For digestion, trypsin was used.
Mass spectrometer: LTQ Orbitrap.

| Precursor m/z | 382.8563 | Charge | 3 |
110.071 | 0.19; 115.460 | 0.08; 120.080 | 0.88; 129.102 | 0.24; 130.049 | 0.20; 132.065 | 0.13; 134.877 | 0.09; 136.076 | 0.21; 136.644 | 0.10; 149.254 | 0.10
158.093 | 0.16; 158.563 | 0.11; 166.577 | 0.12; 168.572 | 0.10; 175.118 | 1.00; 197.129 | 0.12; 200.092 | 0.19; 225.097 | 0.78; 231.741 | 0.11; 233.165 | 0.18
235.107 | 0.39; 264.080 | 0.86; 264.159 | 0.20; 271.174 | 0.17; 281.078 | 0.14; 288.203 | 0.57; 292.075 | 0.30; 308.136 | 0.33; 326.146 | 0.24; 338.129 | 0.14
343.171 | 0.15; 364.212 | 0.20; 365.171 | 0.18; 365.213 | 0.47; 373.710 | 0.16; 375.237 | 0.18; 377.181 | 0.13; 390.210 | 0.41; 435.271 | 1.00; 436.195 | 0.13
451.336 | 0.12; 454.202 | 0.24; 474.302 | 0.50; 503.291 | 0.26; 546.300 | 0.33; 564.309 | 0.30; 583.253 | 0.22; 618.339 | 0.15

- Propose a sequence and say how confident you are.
  SHTQEEFIR
Conf.: 0.99

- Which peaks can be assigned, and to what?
  110.07,H immonium
120.08,F immonium
158.09,y1-NH3+
175.12,y1+
225.10,b2+
271.17,y2-NH3+
288.20,y2+
308.14,b3-H2O+
326.15,b3+
377.18,prec-NH3+++
435.27,y3+
436.20,b4-H2O+
454.20,b4+
546.30,y4-H2O+
564.31,y4+
583.25,b5+

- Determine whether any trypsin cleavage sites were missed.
  Zero missed sites.

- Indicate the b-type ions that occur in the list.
  b2, b3, b4 and b5.